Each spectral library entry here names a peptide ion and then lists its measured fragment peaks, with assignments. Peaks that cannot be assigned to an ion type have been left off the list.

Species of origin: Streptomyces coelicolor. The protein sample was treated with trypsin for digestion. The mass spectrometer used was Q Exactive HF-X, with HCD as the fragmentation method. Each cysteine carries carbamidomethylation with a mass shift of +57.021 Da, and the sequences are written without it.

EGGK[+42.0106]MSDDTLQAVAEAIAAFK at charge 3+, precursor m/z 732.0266
101.071 | 0.50 <imm. Q>
102.055 | 0.20 <a1>
104.053 | 0.11 <imm. M>
120.081 | 0.49 <imm. F>
126.092 | 0.59 <imm. K(ac)-NH3>
129.102 | 0.37 <y1-H2O>
130.087 | 0.11 <y1-NH3>
143.117 | 0.25 <imm. K(ac)>
147.113 | 0.23 <y1>
157.133 | 0.12 <internal-AI-CO>
171.113 | 0.20 <internal-AV>
185.129 | 0.12 <internal-AI>
197.129 | 0.11 <internal-TL-H2O>
200.103 | 0.13 <internal-QA>
201.087 | 0.12 <internal-AE>
215.138 | 0.13 <internal-TL>
242.149 | 0.27 <internal-LQ>
294.180 | 0.19 <y2>
365.219 | 0.21 <y3>
396.187 | 0.51 <b4-H2O>
414.196 | 0.17 <b4>
436.255 | 0.36 <y4>
482.188 | 0.13 <b9++>
527.223 | 0.13 <b5-H2O>
529.731 | 0.14 <b10-H2O++>
545.238 | 0.12 <b5>
549.336 | 0.19 <y5>
550.807 | 0.13 <y11-H2O++>
620.377 | 0.25 <y6>
638.277 | 0.14 <b12++>
749.419 | 0.38 <y7>
820.459 | 1.00 <y8>
862.334 | 0.11 <b8>
919.529 | 0.47 <y9>
945.357 | 0.47 <b9-H2O>
990.561 | 0.54 <y10>
1076.451 | 0.12 <b10>
1118.624 | 0.20 <y11>
1204.524 | 0.11 <b11>
Match confidence: 99%